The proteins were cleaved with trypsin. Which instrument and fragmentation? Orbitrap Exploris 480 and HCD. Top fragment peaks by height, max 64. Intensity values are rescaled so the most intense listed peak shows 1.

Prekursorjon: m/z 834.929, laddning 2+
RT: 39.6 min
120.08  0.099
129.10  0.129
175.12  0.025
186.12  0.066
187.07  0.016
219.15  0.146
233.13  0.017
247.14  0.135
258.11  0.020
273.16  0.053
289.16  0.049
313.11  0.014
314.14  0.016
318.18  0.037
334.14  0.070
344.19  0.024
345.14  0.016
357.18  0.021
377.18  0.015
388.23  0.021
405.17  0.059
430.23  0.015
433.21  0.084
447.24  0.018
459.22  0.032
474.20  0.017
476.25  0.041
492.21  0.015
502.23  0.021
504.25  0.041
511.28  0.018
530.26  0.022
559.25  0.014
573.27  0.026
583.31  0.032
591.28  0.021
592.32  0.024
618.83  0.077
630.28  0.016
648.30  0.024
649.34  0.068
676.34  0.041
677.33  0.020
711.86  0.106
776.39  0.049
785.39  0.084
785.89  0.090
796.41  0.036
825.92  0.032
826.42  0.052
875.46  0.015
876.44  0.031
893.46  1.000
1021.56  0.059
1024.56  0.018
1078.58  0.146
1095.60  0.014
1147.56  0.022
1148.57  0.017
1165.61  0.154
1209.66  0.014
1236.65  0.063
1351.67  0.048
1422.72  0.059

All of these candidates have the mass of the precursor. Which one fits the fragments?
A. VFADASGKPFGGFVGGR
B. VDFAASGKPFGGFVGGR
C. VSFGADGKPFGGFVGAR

A, that is, VFADASGKPFGGFVGGR. The matched b and y ions number 27 for A, 21 for B and 2 for C.

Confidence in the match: 0.99
Ion assignments:
120.08 → Imm-F
175.12 → y1
186.12 → internal GK
187.07 → internal AD
219.15 → a2
247.14 → b2
258.11 → internal ADA
273.16 → internal SGK
289.16 → y3
318.18 → b3
334.14 → internal FAD
344.19 → internal ASGK
345.14 → internal ADAS
388.23 → y4
405.17 → internal FADA
433.21 → b4
447.24 → y9^2
476.25 → a5
504.25 → b5
511.28 → y10^2
573.27 → b6-18
583.31 → y12^2
591.28 → b6
592.32 → y6
618.83 → y13^2
630.28 → b7-18
648.30 → b7
649.34 → y7
676.34 → y14^2
711.86 → y15^2
776.39 → b8
785.39 → y16^2
785.89 → y16^2 13C
796.41 → y8
825.92 → precursor-18^2
826.42 → precursor-18^2 13C
876.44 → y9-17
893.46 → y9
1021.56 → y10
1078.58 → y11
1148.57 → y12-17
1165.61 → y12
1236.65 → y13
1351.67 → y14
1422.72 → y15